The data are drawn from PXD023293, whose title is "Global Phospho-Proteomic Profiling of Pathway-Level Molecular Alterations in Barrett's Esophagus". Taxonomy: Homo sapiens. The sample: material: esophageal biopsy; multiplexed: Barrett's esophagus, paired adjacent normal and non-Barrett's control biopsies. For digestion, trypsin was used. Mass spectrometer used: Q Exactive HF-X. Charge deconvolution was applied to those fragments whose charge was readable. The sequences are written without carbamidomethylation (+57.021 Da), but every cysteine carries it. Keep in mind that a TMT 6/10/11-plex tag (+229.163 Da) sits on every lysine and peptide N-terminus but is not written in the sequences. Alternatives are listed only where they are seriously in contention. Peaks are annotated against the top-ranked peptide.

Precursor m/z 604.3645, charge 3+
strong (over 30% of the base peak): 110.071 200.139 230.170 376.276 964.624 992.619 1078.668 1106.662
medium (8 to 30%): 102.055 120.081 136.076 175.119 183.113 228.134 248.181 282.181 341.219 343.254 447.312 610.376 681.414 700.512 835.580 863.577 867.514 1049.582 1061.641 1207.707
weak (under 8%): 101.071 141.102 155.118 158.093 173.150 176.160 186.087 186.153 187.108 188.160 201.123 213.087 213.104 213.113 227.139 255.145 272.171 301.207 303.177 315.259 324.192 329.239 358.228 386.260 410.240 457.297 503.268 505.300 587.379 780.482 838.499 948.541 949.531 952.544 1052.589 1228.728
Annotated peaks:
376.276  y1 +K
410.240  y5++
301.207  b1 +A
992.619  b7
1106.662  b8 +N
1207.707  b9 +T
230.170  tag ion
Call: ALPIDRPNTLDK
Estimated confidence: low, 50%
Competing matches: AFRVRGQLTLHQR (very low, 15%)
Another sequence also explains some of the peaks.
Precursor neutral mass: 1810.072 Da